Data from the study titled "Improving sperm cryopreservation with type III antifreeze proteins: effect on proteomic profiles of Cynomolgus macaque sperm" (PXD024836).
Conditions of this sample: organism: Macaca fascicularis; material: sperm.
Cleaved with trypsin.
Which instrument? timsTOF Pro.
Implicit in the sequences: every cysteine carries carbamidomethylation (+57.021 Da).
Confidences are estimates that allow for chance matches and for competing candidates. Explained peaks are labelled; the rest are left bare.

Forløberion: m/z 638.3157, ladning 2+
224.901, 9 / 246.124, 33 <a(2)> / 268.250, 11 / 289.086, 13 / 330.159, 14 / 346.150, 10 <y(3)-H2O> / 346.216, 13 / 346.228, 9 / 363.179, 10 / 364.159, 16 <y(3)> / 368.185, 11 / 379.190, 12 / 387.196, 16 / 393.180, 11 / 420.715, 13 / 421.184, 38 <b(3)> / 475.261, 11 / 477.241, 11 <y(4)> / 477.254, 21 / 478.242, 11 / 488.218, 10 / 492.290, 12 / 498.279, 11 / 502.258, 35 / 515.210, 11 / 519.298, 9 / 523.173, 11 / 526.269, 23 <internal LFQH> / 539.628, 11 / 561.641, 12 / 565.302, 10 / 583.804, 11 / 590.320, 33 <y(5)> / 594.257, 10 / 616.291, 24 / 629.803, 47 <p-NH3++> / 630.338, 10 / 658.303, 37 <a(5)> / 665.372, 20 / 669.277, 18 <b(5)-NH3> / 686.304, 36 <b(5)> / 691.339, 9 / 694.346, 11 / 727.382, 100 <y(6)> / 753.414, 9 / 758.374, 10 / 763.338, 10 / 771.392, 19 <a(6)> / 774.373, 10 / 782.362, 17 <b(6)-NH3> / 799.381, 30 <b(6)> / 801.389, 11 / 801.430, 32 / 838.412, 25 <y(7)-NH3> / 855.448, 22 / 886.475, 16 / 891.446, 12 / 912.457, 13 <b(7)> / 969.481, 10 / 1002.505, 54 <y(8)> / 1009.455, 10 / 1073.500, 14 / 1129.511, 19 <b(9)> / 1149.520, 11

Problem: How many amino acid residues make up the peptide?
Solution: 10 residues long.

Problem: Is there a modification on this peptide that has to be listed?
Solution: No modification to report.

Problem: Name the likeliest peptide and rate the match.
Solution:
- CLFQHILCGK | firm

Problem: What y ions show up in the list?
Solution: y3, y4, y5, y6 and y8.

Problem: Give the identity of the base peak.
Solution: It is y(6) at m/z 727.382: the last 6 residues (HILCGK), charge 1+.

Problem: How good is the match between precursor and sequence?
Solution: The expected m/z is 638.3205, making the error -7.5 ppm.

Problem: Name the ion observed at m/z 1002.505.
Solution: The peak at m/z 1002.505 comes from y(8), that is, the last 8 residues (FQHILCGK), charge 1+.